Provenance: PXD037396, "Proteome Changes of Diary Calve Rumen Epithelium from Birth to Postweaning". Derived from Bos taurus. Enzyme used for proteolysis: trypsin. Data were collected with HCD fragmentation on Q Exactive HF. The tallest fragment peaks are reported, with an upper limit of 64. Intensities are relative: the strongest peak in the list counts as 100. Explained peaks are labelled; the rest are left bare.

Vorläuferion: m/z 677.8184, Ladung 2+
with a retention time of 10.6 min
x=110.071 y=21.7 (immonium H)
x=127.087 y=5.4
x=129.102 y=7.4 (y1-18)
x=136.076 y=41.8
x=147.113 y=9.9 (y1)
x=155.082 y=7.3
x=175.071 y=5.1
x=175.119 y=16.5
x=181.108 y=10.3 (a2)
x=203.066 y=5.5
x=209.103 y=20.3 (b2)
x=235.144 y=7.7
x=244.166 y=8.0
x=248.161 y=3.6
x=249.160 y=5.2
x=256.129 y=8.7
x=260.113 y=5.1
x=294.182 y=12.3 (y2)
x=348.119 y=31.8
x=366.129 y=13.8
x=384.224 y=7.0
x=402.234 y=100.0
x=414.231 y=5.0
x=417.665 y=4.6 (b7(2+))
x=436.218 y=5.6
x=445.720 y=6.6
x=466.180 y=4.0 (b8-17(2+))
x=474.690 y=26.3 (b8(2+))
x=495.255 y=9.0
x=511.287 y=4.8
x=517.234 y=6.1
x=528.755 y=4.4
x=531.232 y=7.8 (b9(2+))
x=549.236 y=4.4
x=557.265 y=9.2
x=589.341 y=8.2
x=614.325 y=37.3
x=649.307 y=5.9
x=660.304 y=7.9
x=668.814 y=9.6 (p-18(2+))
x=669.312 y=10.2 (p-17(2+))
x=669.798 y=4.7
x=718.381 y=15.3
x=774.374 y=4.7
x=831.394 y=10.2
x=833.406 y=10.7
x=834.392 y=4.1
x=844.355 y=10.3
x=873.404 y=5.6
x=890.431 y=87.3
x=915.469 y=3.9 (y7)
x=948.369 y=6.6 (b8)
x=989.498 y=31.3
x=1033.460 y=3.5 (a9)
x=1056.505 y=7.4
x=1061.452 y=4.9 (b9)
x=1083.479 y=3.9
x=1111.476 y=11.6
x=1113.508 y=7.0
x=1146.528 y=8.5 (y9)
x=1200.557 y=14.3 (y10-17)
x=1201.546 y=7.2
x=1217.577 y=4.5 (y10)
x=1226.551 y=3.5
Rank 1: HAC(+57.02)AHQENIFK (fairly high, 90%)
Modified residues: carbamidomethylation on C3
Elemental formula: C58H87N19O17S
Precursor error: -1.9 ppm
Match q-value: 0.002
Protein match: Agrin (AGRN, A0A3Q1LTY7)
Taxon: Bos taurus
Observed mass: 1353.622 Da
Order not fixed by the main ion series: C3-A4, H5-E7